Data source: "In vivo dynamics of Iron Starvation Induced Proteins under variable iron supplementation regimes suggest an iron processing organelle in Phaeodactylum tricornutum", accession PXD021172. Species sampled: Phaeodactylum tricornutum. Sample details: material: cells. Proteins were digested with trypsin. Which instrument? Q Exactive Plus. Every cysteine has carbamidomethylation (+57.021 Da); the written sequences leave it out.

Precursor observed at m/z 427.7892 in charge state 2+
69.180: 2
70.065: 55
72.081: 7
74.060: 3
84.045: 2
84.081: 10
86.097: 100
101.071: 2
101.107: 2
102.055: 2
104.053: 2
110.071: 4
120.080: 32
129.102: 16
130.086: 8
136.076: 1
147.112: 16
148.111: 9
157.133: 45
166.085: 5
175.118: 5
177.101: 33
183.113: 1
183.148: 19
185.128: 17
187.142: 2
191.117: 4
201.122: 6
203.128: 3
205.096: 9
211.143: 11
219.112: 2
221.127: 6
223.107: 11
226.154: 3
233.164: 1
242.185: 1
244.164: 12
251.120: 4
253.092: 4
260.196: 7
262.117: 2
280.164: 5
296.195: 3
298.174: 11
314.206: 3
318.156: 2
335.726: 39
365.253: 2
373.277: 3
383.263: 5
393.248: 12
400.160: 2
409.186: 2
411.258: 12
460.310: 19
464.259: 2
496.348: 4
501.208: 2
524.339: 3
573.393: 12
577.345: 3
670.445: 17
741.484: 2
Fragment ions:
- y1 +K, 147.11
- y2 +L, 260.20
- y3 +L, 373.28
- y4 +S, 460.31
- y5 +L, 573.39
- y6 +P, 670.45
- y6++, 335.73
- y7 +A, 741.48
- b2 +LA, 185.13
- y1-H2O, 129.10
- y1-NH3, 130.09
- y2-H2O, 242.19
- a2, 157.13
- int. LS-H2O, 183.11
- int. PL-CO, 183.15
- int. LS, 201.12
- int. PL, 211.14
- int. PLS-H2O, 280.16
- int. LSL-H2O, 296.20
- int. PLS, 298.17
- int. LSL, 314.21
- int. PLSL, 411.26
- int. PLSLL, 524.34
- Imm-P, 70.07
- Imm-K-NH3, 84.08
- Imm-L/I, 86.10
- Imm-K, 101.11
Proposed peptide: LAPLSLLK - confident, 99%
PTMs: none | Chemical formula: C41H75N9O10 | Monoisotopic mass: 853.5637 Da | Share of listed intensity explained: 68% | Source protein: COP9 signalosome complex subunit 8 (PTTT1_LOCUS30786, A0A8J9S803) | Order not fixed by the main ion series: none